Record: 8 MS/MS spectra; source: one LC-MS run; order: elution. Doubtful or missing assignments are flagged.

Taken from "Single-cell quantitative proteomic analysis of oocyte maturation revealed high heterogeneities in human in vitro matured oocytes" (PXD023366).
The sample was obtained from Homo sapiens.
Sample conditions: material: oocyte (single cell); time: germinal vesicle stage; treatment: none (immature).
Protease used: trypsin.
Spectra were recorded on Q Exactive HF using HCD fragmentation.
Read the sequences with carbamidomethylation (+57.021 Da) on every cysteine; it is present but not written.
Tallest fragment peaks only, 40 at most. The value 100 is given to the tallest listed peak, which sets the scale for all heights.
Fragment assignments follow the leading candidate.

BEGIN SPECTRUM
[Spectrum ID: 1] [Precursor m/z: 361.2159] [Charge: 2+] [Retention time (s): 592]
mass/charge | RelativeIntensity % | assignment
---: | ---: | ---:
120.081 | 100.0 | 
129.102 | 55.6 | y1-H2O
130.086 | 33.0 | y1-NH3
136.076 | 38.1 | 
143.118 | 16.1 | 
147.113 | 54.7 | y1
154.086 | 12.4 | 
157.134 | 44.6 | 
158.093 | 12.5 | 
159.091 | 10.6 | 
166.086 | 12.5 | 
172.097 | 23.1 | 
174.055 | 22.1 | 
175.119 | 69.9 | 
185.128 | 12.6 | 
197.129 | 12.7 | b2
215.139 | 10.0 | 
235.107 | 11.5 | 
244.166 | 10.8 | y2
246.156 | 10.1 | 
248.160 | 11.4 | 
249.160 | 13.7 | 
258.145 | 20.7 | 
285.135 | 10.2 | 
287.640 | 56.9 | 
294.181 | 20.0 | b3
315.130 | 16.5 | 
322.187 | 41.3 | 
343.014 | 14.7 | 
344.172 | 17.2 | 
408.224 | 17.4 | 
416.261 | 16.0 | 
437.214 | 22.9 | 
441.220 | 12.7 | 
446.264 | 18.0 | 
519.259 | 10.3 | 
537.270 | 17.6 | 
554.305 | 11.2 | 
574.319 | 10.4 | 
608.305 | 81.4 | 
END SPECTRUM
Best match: VPPPSPK
P(correct): 90%
Runners-up: none
Measured neutral mass: 720.417 Da
Residues the ladder does not order: V1-P2, P4-S5

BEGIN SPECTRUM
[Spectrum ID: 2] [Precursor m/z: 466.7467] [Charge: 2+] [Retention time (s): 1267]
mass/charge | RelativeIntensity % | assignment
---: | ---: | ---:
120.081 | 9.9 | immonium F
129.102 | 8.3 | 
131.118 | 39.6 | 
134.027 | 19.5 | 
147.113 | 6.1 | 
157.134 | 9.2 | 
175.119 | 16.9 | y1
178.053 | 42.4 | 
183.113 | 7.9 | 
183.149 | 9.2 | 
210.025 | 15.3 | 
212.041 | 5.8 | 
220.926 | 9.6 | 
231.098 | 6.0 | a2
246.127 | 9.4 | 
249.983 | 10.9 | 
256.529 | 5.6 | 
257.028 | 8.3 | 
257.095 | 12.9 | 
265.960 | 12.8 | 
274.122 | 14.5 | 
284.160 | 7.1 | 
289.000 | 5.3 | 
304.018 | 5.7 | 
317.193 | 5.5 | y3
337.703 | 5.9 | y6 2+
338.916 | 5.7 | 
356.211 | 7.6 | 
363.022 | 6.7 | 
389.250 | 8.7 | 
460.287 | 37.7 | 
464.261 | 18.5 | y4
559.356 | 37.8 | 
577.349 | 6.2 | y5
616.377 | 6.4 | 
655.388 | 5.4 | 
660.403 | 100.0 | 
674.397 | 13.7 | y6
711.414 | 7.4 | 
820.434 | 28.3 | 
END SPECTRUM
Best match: EEPLFAAR
P(correct): 90%
Runners-up: none
Measured neutral mass: 931.479 Da
Residues the ladder does not order: none
Probable second peptide in the scan: LCTVATLR (2+, m/z 467.26): b2 = 274.122, y3 = 389.250, y4 = 460.287, y5 = 559.356, y6 = 660.403, y7 = 820.434

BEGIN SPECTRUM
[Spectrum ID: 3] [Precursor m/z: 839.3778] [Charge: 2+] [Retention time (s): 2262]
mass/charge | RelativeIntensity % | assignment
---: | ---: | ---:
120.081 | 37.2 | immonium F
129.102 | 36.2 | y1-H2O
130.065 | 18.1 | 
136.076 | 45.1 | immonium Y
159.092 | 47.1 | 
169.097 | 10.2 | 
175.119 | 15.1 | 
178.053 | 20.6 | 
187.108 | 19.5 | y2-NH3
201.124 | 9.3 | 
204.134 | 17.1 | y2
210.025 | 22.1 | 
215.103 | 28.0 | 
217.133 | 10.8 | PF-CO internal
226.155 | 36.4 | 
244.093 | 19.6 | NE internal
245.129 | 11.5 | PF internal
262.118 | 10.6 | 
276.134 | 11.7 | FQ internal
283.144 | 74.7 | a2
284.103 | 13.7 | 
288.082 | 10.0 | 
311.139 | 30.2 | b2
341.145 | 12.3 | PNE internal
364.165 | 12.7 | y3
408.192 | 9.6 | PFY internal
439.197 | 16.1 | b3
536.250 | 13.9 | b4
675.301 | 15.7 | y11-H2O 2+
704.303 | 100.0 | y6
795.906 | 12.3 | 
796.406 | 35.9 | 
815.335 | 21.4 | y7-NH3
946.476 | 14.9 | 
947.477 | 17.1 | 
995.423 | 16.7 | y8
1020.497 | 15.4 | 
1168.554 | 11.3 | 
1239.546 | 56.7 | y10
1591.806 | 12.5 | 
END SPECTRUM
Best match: YFQPFYQPNECGK
P(correct): 99%
Runners-up: none
Measured neutral mass: 1676.741 Da
Residues the ladder does not order: Y1-F2, Y6-Q7, P8-E10, G12-K13

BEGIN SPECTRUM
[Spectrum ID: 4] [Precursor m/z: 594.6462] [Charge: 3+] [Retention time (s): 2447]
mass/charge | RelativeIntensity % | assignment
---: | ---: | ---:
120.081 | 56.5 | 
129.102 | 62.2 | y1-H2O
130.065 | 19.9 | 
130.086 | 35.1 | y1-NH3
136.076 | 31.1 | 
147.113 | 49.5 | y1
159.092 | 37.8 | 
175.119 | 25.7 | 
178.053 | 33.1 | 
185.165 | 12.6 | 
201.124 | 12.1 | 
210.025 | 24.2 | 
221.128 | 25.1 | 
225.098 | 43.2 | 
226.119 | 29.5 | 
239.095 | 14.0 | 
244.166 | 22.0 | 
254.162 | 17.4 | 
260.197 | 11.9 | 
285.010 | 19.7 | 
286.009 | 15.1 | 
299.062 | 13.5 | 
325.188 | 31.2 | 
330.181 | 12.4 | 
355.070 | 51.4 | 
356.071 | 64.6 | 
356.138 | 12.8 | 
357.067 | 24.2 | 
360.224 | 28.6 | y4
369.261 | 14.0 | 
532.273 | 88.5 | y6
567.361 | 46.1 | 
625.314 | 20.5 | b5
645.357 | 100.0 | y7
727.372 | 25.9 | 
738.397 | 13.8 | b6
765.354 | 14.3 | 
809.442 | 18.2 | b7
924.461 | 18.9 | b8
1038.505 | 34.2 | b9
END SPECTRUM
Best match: LTHLCLADNVLGDGGVK
P(correct): 99%
Runners-up: none
Measured neutral mass: 1780.917 Da
Residues the ladder does not order: L1-C5, G12-D13, G14-V16

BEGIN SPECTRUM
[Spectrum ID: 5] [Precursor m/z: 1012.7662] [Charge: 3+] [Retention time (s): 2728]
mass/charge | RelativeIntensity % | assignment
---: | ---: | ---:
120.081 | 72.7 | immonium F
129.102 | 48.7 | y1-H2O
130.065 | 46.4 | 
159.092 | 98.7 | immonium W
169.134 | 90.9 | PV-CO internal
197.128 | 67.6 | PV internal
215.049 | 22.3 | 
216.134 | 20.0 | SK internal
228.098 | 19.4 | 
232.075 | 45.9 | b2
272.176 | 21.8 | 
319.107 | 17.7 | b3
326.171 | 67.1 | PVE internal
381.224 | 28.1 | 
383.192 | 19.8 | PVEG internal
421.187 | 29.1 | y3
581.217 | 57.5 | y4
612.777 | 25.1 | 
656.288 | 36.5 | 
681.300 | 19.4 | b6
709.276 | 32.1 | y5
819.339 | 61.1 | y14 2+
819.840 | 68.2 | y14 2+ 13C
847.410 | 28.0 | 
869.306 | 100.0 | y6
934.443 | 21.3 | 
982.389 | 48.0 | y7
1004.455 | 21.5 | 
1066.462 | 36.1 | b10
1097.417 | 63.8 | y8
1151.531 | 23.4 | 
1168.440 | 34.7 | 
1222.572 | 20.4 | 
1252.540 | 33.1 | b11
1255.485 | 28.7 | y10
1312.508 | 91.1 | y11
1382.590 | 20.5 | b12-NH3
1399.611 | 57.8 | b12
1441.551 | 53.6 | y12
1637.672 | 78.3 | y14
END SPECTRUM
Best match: ACSFSKPSNSWFPVEGSADICQCCNK
P(correct): 99%
Runners-up: none
Measured neutral mass: 3035.277 Da
Residues the ladder does not order: A1-C2, F4-K6, P7-S10, P13-V14, S17-A18, C24-K26

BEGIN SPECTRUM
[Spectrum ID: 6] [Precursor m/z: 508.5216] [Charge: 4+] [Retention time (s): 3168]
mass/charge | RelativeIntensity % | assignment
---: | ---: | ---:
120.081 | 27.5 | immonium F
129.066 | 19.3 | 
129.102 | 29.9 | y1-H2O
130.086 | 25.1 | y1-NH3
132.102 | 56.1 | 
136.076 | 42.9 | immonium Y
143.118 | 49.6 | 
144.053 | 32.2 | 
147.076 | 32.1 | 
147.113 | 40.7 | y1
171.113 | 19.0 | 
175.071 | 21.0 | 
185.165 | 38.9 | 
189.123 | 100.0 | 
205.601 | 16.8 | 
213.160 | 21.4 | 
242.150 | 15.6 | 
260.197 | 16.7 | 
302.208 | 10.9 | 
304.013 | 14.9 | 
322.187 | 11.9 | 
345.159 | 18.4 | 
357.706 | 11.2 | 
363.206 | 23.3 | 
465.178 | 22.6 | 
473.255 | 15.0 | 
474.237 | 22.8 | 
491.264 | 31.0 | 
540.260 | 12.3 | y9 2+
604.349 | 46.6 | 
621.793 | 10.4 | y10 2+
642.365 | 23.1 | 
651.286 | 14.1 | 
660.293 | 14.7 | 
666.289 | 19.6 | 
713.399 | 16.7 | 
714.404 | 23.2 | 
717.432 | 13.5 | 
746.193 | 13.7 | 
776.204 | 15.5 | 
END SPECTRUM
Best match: KLIFTSVYFGHDSELFK
P(correct): 60%
Runners-up: anything else (prob. 40%)
Measured neutral mass: 2030.057 Da

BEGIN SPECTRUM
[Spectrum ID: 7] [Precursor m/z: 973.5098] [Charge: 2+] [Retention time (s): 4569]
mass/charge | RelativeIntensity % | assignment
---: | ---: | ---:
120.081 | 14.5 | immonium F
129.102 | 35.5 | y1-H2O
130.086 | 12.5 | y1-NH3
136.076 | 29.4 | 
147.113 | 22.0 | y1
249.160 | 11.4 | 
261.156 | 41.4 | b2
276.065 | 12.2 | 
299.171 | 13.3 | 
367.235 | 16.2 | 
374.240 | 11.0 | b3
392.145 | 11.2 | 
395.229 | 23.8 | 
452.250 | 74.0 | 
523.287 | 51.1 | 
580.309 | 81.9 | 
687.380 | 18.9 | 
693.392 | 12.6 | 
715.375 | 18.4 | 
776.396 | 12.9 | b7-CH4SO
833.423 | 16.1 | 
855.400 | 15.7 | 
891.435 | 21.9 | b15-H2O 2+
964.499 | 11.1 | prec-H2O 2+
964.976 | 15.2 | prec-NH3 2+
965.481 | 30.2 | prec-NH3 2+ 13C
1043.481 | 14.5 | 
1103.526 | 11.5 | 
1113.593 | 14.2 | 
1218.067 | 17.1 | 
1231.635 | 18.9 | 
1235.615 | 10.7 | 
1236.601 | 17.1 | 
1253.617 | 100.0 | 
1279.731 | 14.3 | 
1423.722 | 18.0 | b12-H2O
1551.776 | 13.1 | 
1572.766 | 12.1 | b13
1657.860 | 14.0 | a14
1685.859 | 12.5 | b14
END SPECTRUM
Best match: IFITMM(ox)SKSVRMMLNK
P(correct): 45%
Runners-up: IFITM(ox)MSKSVRMMLNK (prob. 25%); IFITMMSKSVRM(ox)MLNK (prob. 10%); IFITMMSKSVRMM(ox)LNK (prob. 10%)
Measured neutral mass: 1945.005 Da

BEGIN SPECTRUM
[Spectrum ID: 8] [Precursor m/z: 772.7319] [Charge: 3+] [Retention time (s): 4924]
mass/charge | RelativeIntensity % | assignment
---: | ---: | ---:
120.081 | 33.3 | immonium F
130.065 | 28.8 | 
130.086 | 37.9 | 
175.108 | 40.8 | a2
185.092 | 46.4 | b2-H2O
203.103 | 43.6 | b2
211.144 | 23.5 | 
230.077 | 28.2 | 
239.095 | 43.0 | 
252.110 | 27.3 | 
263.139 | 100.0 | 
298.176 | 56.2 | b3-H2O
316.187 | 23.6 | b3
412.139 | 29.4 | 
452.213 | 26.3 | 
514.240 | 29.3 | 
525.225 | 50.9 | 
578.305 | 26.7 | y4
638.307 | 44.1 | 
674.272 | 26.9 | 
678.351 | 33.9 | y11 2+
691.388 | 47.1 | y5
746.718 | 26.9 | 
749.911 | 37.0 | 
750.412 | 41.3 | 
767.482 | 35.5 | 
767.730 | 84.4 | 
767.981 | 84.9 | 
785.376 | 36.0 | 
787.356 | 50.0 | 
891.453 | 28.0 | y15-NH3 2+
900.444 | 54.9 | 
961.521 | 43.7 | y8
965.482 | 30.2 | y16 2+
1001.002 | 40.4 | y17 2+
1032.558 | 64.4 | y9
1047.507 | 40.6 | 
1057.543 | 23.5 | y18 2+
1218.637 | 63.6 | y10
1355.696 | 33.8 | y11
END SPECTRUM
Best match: TTLAMQAMLHWANGVLFQQR
P(correct): 90%
Runners-up: none
Measured neutral mass: 2315.174 Da
Residues the ladder does not order: M5-L9, N13-V15, F17-R20